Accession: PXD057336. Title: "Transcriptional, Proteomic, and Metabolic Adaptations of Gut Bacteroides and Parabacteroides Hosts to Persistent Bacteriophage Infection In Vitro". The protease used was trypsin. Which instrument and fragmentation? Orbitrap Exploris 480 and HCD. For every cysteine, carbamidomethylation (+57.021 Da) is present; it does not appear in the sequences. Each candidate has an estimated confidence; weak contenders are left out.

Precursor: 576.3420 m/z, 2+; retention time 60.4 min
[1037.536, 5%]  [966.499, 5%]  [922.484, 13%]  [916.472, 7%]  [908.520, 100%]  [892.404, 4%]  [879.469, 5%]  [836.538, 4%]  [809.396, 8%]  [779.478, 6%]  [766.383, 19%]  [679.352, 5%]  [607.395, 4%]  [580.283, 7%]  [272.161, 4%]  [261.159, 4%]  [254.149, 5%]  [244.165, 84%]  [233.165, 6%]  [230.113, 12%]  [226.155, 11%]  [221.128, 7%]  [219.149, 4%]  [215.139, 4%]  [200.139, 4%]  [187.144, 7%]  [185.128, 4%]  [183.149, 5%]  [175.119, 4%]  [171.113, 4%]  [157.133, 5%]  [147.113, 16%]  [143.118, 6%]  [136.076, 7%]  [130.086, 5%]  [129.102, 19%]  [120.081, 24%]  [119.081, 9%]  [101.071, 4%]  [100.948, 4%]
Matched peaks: 147.113 [y1], 244.165 [y2], 272.161 [y5++], 908.520 [b8], 129.102 [y1-H2O], 130.086 [y1-NH3], 226.155 [y2-H2O], 215.139 [a2], 157.133 [internal LA-CO], 185.128 [internal LA]
Proposed peptide: ELRIPLADPK
Reliability: fairly confident
Not ruled out: nothing close
PTMs: none | Formula: C52H90N14O15 | Precursor mass error: -1.4 ppm | Intensity explained: 55% | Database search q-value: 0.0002 | Neutral mass: 1150.669 Da